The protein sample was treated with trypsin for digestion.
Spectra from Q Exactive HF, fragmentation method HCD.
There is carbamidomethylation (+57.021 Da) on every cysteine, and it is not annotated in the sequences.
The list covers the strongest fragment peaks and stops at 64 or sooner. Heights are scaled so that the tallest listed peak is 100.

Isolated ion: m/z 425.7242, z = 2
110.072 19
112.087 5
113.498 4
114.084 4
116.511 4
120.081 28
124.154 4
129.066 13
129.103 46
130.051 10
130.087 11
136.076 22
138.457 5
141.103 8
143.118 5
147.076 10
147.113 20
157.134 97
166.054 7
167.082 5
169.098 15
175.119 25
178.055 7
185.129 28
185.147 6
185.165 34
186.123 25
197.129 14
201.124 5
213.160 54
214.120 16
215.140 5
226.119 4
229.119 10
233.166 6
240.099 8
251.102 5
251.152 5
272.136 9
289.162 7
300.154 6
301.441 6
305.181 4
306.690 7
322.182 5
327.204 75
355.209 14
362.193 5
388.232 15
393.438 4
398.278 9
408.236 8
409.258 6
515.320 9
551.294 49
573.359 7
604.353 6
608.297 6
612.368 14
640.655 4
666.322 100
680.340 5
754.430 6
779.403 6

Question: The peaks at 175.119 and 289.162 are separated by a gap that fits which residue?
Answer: The residue mass of asparagine (N) is 114.043, which matches the gap of 114.043.

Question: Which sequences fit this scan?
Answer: ALDYVNR
How sure: 99%

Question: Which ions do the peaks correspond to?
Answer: immonium R-NH3 at 112.087; immonium Y at 136.076; a2 at 157.134; y1 at 175.119; b2 at 185.129; y2-NH3 at 272.136; y2 at 289.162; b3 at 300.154; y3 at 388.232; y4 at 551.294; y5 at 666.322; y6 at 779.403

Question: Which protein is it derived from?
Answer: Glutathione S-transferase LANCL1 (lancl1, Q90ZL2), residues 90 to 96.

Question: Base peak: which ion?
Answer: m/z 666.322: y5, the last 5 residues (DYVNR), charge 1+.

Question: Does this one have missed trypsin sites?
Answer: None.